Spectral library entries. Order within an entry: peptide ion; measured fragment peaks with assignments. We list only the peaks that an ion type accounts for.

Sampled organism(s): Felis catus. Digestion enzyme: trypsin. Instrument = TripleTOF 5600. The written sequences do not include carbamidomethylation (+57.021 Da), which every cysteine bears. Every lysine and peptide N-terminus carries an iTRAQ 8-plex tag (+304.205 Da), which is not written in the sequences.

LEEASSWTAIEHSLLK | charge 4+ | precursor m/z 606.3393
102.055/188 immonium E
110.072/620 immonium H
159.092/1000 immonium W
305.211/509 tag ion
390.304/119 a_1
418.294/931 b_1
467.223/119 int. IEHS
519.343/158 a_2
547.350/553 b_2
564.403/327 y_2
658.402/128 y_9++
676.373/766 b_3
677.487/103 y_3
747.418/172 b_4
764.528/257 y_4
816.430/129 b_5-H2O
883.563/94 y_5-H2O
901.562/207 y_5
903.455/214 b_6-H2O
1501.875/139 y_10
Conf.: near certain

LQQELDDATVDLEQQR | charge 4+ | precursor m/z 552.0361
101.071/110 immonium Q
102.055/45 immonium E
158.092/106 y_1-NH3
173.129/124 int. TV-CO
175.118/296 y_1
183.113/83 int. TV-H2O
201.123/282 int. TV
215.140/87 int. EL-CO
225.124/50 int. EL-H2O
229.118/132 int. LD
231.061/161 int. DD
240.098/286 int. QE-H2O
243.135/50 int. EL
257.123/86 int. QQ
258.108/146 int. QE
286.153/109 y_2-NH3
303.183/95 y_2
305.210/265 tag ion
344.146/124 int. LDD
358.163/63 int. ELD
390.296/157 a_1
403.145/43 int. DDAT
414.205/75 y_3-NH3
418.292/1000 b_1
431.234/515 y_3
518.353/80 a_2
542.274/87 y_4-H2O
543.251/60 y_4-NH3
546.351/624 b_2
560.276/445 y_4
656.324/60 y_5-NH3
673.359/611 y_5
674.414/187 b_3
771.356/58 y_6-NH3
775.459/48 a_4
786.430/79 b_4-NH3
788.392/814 y_6
803.450/321 b_4
887.468/137 y_7
916.528/63 b_5
988.511/100 y_8
1146.582/77 b_7
1174.554/43 y_10
1300.678/43 b_9-H2O
Conf.: near certain

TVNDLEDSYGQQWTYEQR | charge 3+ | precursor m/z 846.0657
101.072/74 immonium Q
136.076/645 immonium Y
158.091/56 y_1-NH3
159.091/125 immonium W
175.119/281 y_1
186.089/95 int. GQ
203.066/36 int. DS
221.091/41 int. YG
230.076/74 int. ND
257.127/40 int. QQ
286.150/128 y_2-NH3
303.178/373 y_2
305.211/95 tag ion
314.149/68 int. GQQ
358.162/53 int. DLE
406.259/292 b_1
414.215/36 y_3-H2O
415.196/57 y_3-NH3
432.222/211 y_3
487.309/57 b_2-H2O
505.326/227 b_2
595.289/284 y_4
619.370/149 b_3
679.310/49 y_5-NH3
696.331/580 y_5
716.383/86 b_4-H2O
734.399/1000 b_4
882.414/363 y_6
976.526/204 b_6
993.455/70 y_7-NH3
1010.477/158 y_7
1073.563/53 b_7-H2O
1091.557/154 b_7
1138.543/84 y_8
1160.578/191 b_8-H2O
1178.543/130 y_9-NH3
1178.595/142 b_8
1341.625/58 b_9
1398.672/65 b_10
Conf.: near certain